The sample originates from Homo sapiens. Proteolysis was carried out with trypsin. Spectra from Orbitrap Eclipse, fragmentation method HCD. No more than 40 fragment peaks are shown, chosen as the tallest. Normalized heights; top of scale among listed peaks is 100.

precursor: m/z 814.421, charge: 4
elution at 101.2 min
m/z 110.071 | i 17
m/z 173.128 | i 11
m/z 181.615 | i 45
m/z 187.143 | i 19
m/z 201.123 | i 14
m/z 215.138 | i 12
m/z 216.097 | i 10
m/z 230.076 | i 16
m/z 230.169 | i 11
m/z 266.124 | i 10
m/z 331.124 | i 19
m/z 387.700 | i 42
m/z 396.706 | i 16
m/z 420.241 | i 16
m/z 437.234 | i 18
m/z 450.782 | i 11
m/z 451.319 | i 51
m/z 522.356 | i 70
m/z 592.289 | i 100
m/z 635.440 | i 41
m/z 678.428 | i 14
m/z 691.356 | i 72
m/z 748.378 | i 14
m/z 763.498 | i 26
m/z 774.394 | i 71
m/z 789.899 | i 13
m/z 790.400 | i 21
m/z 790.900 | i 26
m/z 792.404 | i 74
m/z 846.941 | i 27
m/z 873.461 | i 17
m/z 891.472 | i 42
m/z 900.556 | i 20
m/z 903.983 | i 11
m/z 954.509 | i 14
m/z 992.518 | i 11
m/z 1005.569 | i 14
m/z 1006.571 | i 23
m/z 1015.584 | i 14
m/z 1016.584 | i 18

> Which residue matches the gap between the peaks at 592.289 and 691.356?
Between the peaks lies a gap of 99.067, matching valine (V), for which the residue mass is 99.068.

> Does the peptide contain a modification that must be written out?
The answer is yes: a TMTpro tag on the N-terminus and a TMTpro tag on K25.

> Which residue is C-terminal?
K = lysine.

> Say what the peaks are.
y1 451.319 | y2 522.356 | y3 635.440 | y4 763.498 | y5 900.556 | y5^2 450.782 | y6 1015.584 | y11^2 789.899 | b1 420.241 | b3 592.289 | b4 691.356 | b5 792.404 | b6 891.472 | b7 992.518 | b5-H2O 774.394 | b6-H2O 873.461 | internal VT-CO 173.128 | internal TI-CO 187.143 | internal VT 201.123 | internal TI 215.138 | internal TN 216.097 | internal ND 230.076 | internal HQ 266.124 | internal TND 331.124 | H immonium 110.071 | y11^2 isotope 790.400 | y11^2 2nd isotope 790.900

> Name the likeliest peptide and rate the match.
* [TMTpro]-DGDVTVTNDGATILSMMDVDHQIAK[TMTpro]	0.99

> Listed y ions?
y1, y2, y3, y4, y5, y6 and y11.

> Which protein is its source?
T-complex protein 1 subunit epsilon (CCT5, P48643), residues 65 to 89.

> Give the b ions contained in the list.
b1, b3, b4, b5, b6 and b7.